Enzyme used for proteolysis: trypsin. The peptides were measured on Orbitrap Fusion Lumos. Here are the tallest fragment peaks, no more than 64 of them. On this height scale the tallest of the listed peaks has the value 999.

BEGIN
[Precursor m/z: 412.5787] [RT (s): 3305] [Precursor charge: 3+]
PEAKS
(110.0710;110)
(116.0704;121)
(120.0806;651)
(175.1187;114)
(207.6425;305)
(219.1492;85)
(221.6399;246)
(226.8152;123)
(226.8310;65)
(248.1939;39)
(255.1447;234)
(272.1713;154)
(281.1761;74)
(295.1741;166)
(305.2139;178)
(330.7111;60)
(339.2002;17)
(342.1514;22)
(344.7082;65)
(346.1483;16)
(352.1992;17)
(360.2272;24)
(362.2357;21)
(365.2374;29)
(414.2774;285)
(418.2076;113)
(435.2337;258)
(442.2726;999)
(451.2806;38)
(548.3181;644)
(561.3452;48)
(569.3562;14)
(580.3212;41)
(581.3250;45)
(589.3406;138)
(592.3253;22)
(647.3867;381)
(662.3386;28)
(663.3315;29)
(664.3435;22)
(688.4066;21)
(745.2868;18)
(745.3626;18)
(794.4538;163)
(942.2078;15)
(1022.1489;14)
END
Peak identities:
- 175.1187: y1 +R
- 272.1713: y2 +P
- 435.2337: y3 +Y
- 548.3181: y4 +I
- 647.3867: y5 +V
- 794.4538: y6 +F
- 442.2726: b1 +(tmtpro)-H
- 221.6399: b1(2+)
- 589.3406: b2 +F
- 295.1741: b2(2+)
- 688.4066: b3 +V
- 344.7082: b3(2+)
- 255.1447: y2-NH3
- 418.2076: y3-NH3
- 414.2774: a1
- 561.3452: a2
- 360.2272: internal-FVI
- 110.0710: immonium H
- 120.0806: immonium F
- 305.2139: cleaved tag
ID: (tmtpro)-HFVIYPR (prob. 99%)
Calculated mass: 1234.7147 Da
Bond coverage: 6 of 6
Precursor neutral mass: 1234.714 Da
Order taken from the database: none